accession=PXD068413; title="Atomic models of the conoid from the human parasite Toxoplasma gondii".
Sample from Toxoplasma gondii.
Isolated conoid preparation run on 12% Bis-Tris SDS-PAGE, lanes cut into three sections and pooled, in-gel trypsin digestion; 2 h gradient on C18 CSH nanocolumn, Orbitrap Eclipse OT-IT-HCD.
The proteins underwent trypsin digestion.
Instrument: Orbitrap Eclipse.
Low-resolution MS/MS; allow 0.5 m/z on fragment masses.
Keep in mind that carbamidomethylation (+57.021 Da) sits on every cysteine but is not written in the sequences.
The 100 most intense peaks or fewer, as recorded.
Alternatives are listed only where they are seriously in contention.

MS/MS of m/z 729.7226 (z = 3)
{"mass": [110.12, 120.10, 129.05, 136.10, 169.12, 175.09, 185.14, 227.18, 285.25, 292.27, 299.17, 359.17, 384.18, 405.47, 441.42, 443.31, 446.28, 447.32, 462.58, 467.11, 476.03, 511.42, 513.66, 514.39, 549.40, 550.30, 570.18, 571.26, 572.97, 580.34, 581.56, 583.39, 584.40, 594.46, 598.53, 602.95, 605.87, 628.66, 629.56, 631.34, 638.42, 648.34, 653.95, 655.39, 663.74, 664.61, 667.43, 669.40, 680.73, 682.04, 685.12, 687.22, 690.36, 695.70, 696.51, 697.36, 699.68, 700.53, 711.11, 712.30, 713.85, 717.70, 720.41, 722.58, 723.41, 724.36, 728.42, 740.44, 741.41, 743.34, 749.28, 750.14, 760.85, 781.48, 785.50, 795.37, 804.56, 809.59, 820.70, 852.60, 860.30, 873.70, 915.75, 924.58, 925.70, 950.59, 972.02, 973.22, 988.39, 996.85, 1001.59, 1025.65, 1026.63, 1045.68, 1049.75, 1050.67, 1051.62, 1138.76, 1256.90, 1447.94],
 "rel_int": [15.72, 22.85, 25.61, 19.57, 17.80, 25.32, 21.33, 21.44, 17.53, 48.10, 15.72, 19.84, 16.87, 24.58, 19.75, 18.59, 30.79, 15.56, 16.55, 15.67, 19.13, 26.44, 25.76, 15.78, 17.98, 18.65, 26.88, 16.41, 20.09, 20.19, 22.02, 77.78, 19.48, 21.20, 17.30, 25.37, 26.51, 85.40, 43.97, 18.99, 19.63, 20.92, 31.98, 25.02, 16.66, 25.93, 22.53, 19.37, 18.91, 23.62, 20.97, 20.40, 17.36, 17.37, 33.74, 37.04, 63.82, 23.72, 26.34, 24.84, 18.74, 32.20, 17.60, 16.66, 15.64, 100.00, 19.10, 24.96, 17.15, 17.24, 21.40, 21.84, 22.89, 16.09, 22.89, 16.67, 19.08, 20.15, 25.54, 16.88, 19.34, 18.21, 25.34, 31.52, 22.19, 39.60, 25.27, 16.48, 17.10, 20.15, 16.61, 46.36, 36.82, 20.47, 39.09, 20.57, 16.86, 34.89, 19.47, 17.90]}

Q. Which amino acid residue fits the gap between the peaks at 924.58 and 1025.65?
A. Observed difference: 101.07. Matching residue: threonine (T). Residue mass: 101.05.

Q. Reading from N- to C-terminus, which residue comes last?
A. Arginine (R).

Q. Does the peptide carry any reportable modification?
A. No.

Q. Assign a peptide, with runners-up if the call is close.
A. GATQSSHAPLVLTDLLHSSPR
Posterior probability: 99%

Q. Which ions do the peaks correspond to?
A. 175.09 y1; 359.17 y3; 446.28 y4; 583.39 y5; 292.27 y5++; 696.51 y6; 809.59 y7; 405.47 y7++; 924.58 y8; 1025.65 y9; 1138.76 y10; 570.18 y10++; 1447.94 y13; 915.75 y17++; 669.40 b7; 740.44 b8; 950.59 b10; 476.03 b10++; 1049.75 b11; 110.12 H immonium; 584.40 y5 iso1; 925.70 y8 iso1; 1026.63 y9 iso1; 1050.67 b11 iso1

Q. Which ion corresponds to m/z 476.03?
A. The m/z 476.03 peak is b10++, meaning the first 10 residues (GATQSSHAPL), charge 2+.

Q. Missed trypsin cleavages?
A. No, none.

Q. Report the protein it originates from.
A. Uncharacterized protein (TGME49_213010, S8GRI2), residues 64 to 84.

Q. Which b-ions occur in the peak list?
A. b7, b8, b10 and b11.